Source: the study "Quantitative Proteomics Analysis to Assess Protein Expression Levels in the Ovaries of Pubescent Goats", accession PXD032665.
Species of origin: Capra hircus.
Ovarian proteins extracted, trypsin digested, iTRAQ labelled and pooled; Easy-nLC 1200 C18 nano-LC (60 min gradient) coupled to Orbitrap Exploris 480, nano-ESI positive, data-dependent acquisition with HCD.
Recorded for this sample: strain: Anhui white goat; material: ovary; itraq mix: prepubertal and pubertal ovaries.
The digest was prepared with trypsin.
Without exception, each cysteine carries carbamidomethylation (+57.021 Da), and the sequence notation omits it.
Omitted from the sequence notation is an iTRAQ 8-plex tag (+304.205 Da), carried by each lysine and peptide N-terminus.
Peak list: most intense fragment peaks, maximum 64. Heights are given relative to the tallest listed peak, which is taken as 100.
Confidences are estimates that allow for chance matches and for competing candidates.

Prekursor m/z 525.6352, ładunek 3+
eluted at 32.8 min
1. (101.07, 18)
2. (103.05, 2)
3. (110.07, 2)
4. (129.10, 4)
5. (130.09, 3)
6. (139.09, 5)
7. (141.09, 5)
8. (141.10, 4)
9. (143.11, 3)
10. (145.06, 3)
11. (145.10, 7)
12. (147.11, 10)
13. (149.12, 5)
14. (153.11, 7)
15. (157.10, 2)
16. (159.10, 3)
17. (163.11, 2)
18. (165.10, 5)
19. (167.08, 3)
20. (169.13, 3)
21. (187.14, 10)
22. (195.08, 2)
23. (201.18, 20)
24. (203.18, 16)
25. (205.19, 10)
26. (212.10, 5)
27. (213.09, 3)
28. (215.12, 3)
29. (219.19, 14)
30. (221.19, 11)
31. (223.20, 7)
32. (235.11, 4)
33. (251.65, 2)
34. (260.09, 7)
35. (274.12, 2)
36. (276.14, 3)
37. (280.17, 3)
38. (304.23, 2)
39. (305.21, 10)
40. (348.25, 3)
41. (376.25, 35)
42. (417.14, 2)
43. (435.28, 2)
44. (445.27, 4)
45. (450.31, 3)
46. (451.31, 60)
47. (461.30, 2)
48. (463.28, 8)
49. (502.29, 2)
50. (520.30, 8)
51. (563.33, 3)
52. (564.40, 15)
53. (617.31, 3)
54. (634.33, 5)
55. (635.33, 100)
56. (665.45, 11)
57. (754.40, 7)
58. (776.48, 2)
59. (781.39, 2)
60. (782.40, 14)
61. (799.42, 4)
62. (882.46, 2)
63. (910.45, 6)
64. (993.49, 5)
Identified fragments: 451.31 y1; 564.40 y2; 665.45 y3; 376.25 b1; 463.28 b2; 520.30 b3; 635.33 b4; 782.40 b5; 910.45 b6; 776.48 y4-NH3; 445.27 b2-H2O; 502.29 b3-H2O; 617.31 b4-H2O; 993.49 b7-H2O; 348.25 a1; 435.28 a2; 754.40 a5; 882.46 a6; 145.06 internal SG; 260.09 internal SGD; 101.07 imm Q; 305.21 whole tag
First choice: ASGDFQTIK (high, 99%)
Modifications: only the fixed ones; Elemental formula: C56[13C]14H115N17[15N]2O21; Precursor mass error: -5.6 ppm; Explained intensity: 60%; Cleavages seen: 8 of 8; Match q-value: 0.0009; Observed mass: 1573.884 Da; Order not shown by the fragments: none